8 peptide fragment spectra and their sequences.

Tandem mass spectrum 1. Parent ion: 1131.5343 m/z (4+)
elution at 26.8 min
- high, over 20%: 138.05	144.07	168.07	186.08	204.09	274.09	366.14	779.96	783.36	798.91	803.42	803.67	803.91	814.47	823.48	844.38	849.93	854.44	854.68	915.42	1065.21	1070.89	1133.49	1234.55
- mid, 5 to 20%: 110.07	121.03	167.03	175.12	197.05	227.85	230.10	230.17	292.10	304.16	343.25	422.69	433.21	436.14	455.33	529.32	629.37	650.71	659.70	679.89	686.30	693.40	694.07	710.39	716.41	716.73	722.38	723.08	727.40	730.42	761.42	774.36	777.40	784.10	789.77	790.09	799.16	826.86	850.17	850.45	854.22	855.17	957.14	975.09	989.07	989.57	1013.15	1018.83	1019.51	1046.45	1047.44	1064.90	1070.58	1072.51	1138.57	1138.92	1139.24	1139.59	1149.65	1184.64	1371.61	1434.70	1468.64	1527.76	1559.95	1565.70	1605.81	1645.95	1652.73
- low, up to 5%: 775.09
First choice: [+229.1629]-IGEIK[+229.1629]EETTVSPPHTSMAPAQDEER + O-linked sugar of composition HexNAc2Hex2NeuAc2 (+1312.455 Da) (site open)
Certainty: 90%
Lower-ranked matches: none
Neutral mass: 4522.108 Da
Labelled peaks:
* 110.07 = immonium H
* 138.05 = HexNAc fragment oxonium
* 144.07 = HexNAc fragment oxonium
* 168.07 = HexNAc-2H2O oxonium
* 175.12 = y1
* 186.08 = HexNAc-H2O oxonium
* 204.09 = HexNAc oxonium
* 230.17 = intact tag
* 274.09 = NeuAc-H2O oxonium
* 292.10 = NeuAc oxonium
* 304.16 = y2
* 343.25 = b1
* 366.14 = HexHexNAc oxonium
* 422.69 = y7++
* 433.21 = y3
* 529.32 = b3
* 629.37 = b7++
* 659.70 = b14+++
* 679.89 = b8++
* 686.30 = y12++
* 693.40 = b15+++
* 730.42 = b9++
* 774.36 = y14-H2O++
* 779.96 = b10++
* 783.36 = y14++
* 789.77 = b18+++
* 803.42 = Y0++++
* 803.67 = Y0++++ M+1
* 803.91 = Y0++++ M+2
* 814.47 = b11-H2O++
* 823.48 = b11++
* 826.86 = y15++
* 844.38 = y7
* 915.42 = y8
* 989.07 = b14++
* 989.57 = b14++ M+1
* 1046.45 = y9
* 1070.89 = Y0+++
* 1133.49 = y10
* 1138.57 = Y1+++
* 1234.55 = y11
* 1371.61 = y12
* 1434.70 = y24++
* 1468.64 = y13
* 1565.70 = y14
* 1605.81 = Y0++
* 1645.95 = b11
* 1652.73 = y15

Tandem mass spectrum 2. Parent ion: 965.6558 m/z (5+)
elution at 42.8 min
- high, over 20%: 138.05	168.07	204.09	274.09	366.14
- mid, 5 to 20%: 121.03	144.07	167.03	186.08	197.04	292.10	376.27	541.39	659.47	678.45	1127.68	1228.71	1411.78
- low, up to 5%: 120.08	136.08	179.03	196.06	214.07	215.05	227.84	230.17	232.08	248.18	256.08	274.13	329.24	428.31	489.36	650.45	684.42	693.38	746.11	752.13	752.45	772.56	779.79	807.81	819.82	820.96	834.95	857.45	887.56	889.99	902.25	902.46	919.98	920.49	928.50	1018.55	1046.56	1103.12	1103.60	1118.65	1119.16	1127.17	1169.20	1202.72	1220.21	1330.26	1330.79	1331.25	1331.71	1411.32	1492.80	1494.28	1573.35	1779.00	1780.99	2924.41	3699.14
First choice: [+229.1629]-VVLHPN[+2569.9046]YSQVDIGLIK[+229.1629] isolated at M+1
Certainty: 90%
Lower-ranked matches: none
Neutral mass: 4823.243 Da (M+1 peak)
Labelled peaks:
* 136.08 = immonium Y
* 138.05 = HexNAc fragment oxonium
* 144.07 = HexNAc fragment oxonium
* 168.07 = HexNAc-2H2O oxonium
* 186.08 = HexNAc-H2O oxonium
* 204.09 = HexNAc oxonium
* 230.17 = intact tag
* 274.09 = NeuAc-H2O oxonium
* 292.10 = NeuAc oxonium
* 329.24 = b1
* 366.14 = HexHexNAc oxonium
* 376.27 = y1
* 428.31 = b2
* 489.36 = y2
* 541.39 = b3
* 659.47 = y4
* 678.45 = b4
* 772.56 = y5
* 1127.17 = Y0++
* 1127.68 = Y0++ M+1
* 1228.71 = Y1++
* 1330.26 = Y2++

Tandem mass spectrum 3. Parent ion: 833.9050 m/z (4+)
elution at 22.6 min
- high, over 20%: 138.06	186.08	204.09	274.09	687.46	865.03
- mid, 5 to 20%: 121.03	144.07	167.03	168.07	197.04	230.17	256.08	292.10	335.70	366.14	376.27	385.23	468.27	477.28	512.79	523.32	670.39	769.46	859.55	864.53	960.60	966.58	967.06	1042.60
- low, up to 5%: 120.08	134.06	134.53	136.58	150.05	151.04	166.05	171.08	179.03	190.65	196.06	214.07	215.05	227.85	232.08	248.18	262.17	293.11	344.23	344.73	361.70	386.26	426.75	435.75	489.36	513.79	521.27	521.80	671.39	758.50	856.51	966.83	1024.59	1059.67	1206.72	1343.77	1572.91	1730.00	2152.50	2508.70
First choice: [+229.1629]-GVHFVTTAPTLK[+229.1629] + O-linked sugar of composition HexNAc2Hex2NeuAc3 (+1603.551 Da) (site open)
Certainty: 90%
Lower-ranked matches: none
Neutral mass: 3331.591 Da
Labelled peaks:
* 120.08 = immonium F
* 138.06 = HexNAc fragment oxonium
* 144.07 = HexNAc fragment oxonium
* 168.07 = HexNAc-2H2O oxonium
* 186.08 = HexNAc-H2O oxonium
* 204.09 = HexNAc oxonium
* 230.17 = intact tag
* 262.17 = b3++
* 274.09 = NeuAc-H2O oxonium
* 292.10 = NeuAc oxonium
* 335.70 = b4++
* 344.23 = y4++
* 366.14 = HexHexNAc oxonium
* 376.27 = y1
* 385.23 = b5++
* 386.26 = b2
* 426.75 = b6-H2O++
* 435.75 = b6++
* 477.28 = b7-H2O++
* 489.36 = y2
* 512.79 = b8-H2O++
* 521.80 = b8++
* 523.32 = b3
* 670.39 = b4
* 687.46 = y4
* 758.50 = y5
* 769.46 = b5
* 859.55 = y6
* 865.03 = Y0++
* 960.60 = y7
* 966.58 = Y1++
* 1024.59 = b8-H2O
* 1042.60 = b8
* 1059.67 = y8
* 1206.72 = y9
* 1343.77 = y10

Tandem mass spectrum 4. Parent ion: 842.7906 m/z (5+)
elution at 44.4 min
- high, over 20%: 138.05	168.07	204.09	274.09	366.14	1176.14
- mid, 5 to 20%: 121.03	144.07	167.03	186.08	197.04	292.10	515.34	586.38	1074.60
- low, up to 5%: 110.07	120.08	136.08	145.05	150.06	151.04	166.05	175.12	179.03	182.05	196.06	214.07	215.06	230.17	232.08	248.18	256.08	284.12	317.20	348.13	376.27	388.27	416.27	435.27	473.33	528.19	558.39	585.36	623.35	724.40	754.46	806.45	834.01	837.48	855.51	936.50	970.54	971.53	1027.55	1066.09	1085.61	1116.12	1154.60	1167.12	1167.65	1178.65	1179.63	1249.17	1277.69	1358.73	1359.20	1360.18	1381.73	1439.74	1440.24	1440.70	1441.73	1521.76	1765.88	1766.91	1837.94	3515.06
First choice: [+229.1629]-SVVAPATDGGLN[+2059.7349]LTSTFLR isolated at M+2
Certainty: 90%
Lower-ranked matches: none
Neutral mass: 4208.917 Da (M+2 peak)
Labelled peaks:
* 120.08 = immonium F
* 138.05 = HexNAc fragment oxonium
* 144.07 = HexNAc fragment oxonium
* 168.07 = HexNAc-2H2O oxonium
* 175.12 = y1
* 186.08 = HexNAc-H2O oxonium
* 204.09 = HexNAc oxonium
* 230.17 = intact tag
* 274.09 = NeuAc-H2O oxonium
* 292.10 = NeuAc oxonium
* 317.20 = b1
* 366.14 = HexHexNAc oxonium
* 388.27 = a2
* 416.27 = b2
* 435.27 = y3
* 515.34 = b3
* 528.19 = Hex2HexNAc oxonium
* 586.38 = b4
* 623.35 = y5
* 724.40 = y6
* 754.46 = b6
* 837.48 = y7
* 855.51 = b7
* 970.54 = b8
* 1027.55 = b9
* 1074.60 = Y0++
* 1176.14 = Y1++
* 1178.65 = y11
* 1249.17 = Y1+Fuc++
* 1277.69 = Y2++
* 1439.74 = Y4++
* 1440.24 = Y4++ M+1

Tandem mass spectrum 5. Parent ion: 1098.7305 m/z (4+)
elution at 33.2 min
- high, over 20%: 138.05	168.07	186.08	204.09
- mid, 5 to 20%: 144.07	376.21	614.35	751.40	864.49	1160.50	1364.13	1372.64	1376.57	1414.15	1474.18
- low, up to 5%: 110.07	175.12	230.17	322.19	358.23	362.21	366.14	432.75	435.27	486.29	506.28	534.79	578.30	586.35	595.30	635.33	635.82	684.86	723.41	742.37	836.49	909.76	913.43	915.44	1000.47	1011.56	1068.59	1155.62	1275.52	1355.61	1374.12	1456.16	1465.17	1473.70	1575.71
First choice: [+229.1629]-QQQHLFGSNVTDC[+57.0215]SGNFC[+57.0215]LFR with an N-glycan of about 1648 Da, composition not settled
Certainty: 90%
Lower-ranked matches: none
Neutral mass: 4390.893 Da
Labelled peaks:
* 110.07 = immonium H
* 138.05 = HexNAc fragment oxonium
* 144.07 = HexNAc fragment oxonium
* 168.07 = HexNAc-2H2O oxonium
* 175.12 = y1
* 186.08 = HexNAc-H2O oxonium
* 204.09 = HexNAc oxonium
* 230.17 = intact tag
* 322.19 = y2
* 358.23 = b1
* 366.14 = HexHexNAc oxonium
* 376.21 = b4++
* 432.75 = b5++
* 435.27 = y3
* 486.29 = b2
* 506.28 = b6++
* 534.79 = b7++
* 578.30 = b8++
* 586.35 = a3
* 595.30 = y4
* 614.35 = b3
* 635.33 = b9++
* 684.86 = b10++
* 723.41 = a4
* 742.37 = y5
* 751.40 = b4
* 836.49 = a5
* 864.49 = b5
* 913.43 = y7
* 915.44 = Y0+++
* 1000.47 = y8
* 1011.56 = b6
* 1068.59 = b7
* 1155.62 = b8
* 1160.50 = y9
* 1275.52 = y10
* 1372.64 = Y0++
* 1376.57 = y11
* 1474.18 = Y1++

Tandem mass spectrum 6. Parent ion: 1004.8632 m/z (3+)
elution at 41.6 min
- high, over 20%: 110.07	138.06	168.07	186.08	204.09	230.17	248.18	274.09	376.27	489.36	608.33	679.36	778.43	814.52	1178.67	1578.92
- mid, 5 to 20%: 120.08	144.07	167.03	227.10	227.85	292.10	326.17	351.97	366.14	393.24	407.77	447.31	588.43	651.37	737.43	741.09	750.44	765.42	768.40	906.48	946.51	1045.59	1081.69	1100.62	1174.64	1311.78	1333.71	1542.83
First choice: [+229.1629]-YSQAVPAVTEGPIPEVLK[+229.1629], carrying O-linked sugar of composition HexNAc1Hex1NeuAc1 (+656.228 Da) at an undetermined site
Certainty: 90%
Lower-ranked matches: none
Neutral mass: 3011.568 Da
Labelled peaks:
* 138.06 = HexNAc fragment oxonium
* 144.07 = HexNAc fragment oxonium
* 168.07 = HexNAc-2H2O oxonium
* 186.08 = HexNAc-H2O oxonium
* 204.09 = HexNAc oxonium
* 227.10 = internal-PE
* 230.17 = intact tag
* 274.09 = NeuAc-H2O oxonium
* 292.10 = NeuAc oxonium
* 326.17 = internal-PEV
* 366.14 = HexHexNAc oxonium
* 376.27 = y1
* 393.24 = b1
* 407.77 = y5++
* 489.36 = y2
* 588.43 = y3
* 608.33 = b3
* 651.37 = a4
* 679.36 = b4
* 750.44 = a5
* 778.43 = b5
* 814.52 = y5
* 946.51 = b7
* 1045.59 = b8
* 1081.69 = y8
* 1178.67 = Y0++
* 1311.78 = y10
* 1542.83 = b13
* 1578.92 = y13

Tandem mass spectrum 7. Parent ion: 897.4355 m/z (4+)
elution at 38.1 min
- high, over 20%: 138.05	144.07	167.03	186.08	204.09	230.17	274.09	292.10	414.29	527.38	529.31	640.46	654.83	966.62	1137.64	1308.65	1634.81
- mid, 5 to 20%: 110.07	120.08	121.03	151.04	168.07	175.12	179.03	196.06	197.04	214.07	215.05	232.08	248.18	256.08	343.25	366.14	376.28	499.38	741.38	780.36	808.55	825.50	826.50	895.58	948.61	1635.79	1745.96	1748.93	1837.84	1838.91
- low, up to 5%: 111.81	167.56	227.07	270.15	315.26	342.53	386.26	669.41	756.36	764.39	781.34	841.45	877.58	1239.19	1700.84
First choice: [+229.1629]-LAILPASAPPATSNPDPAVSR, carrying O-linked sugar of composition HexNAc2Hex2NeuAc2 (+1312.455 Da) at an undetermined site
Certainty: 90%
Lower-ranked matches: none
Neutral mass: 3585.713 Da
Labelled peaks:
* 138.05 = HexNAc fragment oxonium
* 144.07 = HexNAc fragment oxonium
* 168.07 = HexNAc-2H2O oxonium
* 175.12 = y1
* 186.08 = HexNAc-H2O oxonium
* 204.09 = HexNAc oxonium
* 230.17 = intact tag
* 274.09 = NeuAc-H2O oxonium
* 292.10 = NeuAc oxonium
* 315.26 = a1
* 343.25 = b1
* 366.14 = HexHexNAc oxonium
* 414.29 = b2
* 499.38 = a3
* 527.38 = b3
* 529.31 = y5
* 640.46 = b4
* 654.83 = y13++
* 741.38 = y7
* 808.55 = b6
* 895.58 = b7
* 948.61 = b8-H2O
* 966.62 = b8
* 1137.64 = Y0++
* 1308.65 = y13
* 1634.81 = y17
* 1745.96 = b16

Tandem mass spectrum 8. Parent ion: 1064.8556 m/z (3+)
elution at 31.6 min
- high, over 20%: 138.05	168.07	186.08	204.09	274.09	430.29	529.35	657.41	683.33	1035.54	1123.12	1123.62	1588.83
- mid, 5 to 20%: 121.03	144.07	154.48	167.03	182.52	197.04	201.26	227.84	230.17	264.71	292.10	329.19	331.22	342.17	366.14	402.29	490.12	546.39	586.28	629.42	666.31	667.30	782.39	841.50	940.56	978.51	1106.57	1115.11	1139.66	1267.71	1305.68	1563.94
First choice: [+229.1629]-TVVQPSVGAAAGPVVPPC[+57.0215]PGR, carrying O-linked sugar of composition HexNAc1Hex1NeuAc2 (+947.323 Da) at an undetermined site
Certainty: 90%
Lower-ranked matches: none
Neutral mass: 3191.545 Da
Labelled peaks:
* 138.05 = HexNAc fragment oxonium
* 144.07 = HexNAc fragment oxonium
* 168.07 = HexNAc-2H2O oxonium
* 186.08 = HexNAc-H2O oxonium
* 204.09 = HexNAc oxonium
* 230.17 = intact tag
* 274.09 = NeuAc-H2O oxonium
* 292.10 = NeuAc oxonium
* 329.19 = y3
* 331.22 = b1
* 342.17 = y6++
* 366.14 = HexHexNAc oxonium
* 402.29 = a2
* 430.29 = b2
* 529.35 = b3
* 586.28 = y5
* 629.42 = a4
* 657.41 = b4
* 666.31 = y6-NH3
* 683.33 = y6
* 782.39 = y7
* 841.50 = b6
* 940.56 = b7
* 978.51 = y9
* 1035.54 = y10
* 1106.57 = y11
* 1123.12 = Y0++
* 1123.62 = Y0++ M+1
* 1139.66 = b10
* 1267.71 = b12
* 1305.68 = y14
* 1588.83 = y17

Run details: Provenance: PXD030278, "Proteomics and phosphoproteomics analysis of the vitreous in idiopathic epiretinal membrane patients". The specimen is from Homo sapiens. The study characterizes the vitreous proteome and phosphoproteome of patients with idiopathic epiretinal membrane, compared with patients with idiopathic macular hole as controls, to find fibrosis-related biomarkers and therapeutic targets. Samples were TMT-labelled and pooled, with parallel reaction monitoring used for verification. Proteins were subjected to digestion with trypsin. Instrument: Orbitrap Exploris 480, HCD.